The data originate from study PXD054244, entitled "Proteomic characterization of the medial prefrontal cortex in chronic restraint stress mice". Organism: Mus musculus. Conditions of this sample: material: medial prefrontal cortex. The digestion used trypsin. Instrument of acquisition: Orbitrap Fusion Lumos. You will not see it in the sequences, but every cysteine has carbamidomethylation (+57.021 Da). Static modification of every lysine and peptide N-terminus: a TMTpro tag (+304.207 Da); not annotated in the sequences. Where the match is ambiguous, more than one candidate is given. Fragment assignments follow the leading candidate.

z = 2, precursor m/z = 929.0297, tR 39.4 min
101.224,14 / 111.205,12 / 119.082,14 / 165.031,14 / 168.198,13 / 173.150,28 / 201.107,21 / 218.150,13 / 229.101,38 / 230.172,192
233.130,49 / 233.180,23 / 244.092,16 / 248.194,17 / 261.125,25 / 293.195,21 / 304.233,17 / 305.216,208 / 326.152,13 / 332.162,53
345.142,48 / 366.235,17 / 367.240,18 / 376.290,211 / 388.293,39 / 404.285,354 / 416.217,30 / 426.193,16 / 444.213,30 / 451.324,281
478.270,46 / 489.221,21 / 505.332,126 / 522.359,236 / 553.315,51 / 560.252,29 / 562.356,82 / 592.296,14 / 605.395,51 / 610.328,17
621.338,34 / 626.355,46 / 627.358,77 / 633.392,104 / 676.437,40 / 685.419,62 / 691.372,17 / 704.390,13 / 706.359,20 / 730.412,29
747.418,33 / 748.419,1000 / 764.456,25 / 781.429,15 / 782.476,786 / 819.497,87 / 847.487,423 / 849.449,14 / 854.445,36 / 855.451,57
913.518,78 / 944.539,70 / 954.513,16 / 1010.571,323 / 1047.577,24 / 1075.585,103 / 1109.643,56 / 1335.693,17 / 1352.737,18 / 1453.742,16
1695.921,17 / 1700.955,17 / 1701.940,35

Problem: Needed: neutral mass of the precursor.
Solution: Neutral mass = 2 × (m/z − 1.00728) = 1856.045 Da.

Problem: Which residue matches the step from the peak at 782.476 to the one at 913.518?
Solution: The gap amounts to 131.042; the matching residue is methionine (M) at residue mass 131.040.

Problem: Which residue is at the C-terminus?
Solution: Lysine (K).

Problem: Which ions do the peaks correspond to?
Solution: 451.32 y1+ +K, 522.36 y2+ +A, 685.42 y3+ +Y, 782.48 y4+ +P, 913.52 y5+ +M, 1010.57 y6+ +P, 1109.64 y7+ +V, 1352.74 y10+ +GAD, 404.29 b1+ +V, 505.33 b2+ +T, 562.36 b3+ +G, 633.39 b4+ +A, 748.42 b5+ +D, 847.49 b6+ +V, 944.54 b7+ +P, 1075.59 b8+ +M, 1335.69 b10+ +PY, 730.41 b5-H2O+, 376.29 a1+, 605.40 a4+, 819.50 a6+, 201.11 int. PM-CO, 229.10 int. PM, 233.13 int. PY-CO, 244.09 int. GAD, 261.13 int. PY, 326.15 int. PMP, 332.16 int. PYA, 345.14 int. TGAD, 489.22 int. PMPY, 560.25 int. PMPYA, 305.22 intact tag

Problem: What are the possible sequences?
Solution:
* VTGADVPMPYAK (firm, 99%)

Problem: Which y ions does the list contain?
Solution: y1, y2, y3, y4, y5, y6, y7 and y10.

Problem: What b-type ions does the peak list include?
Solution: b1, b2, b3, b4, b5, b6, b7, b8 and b10.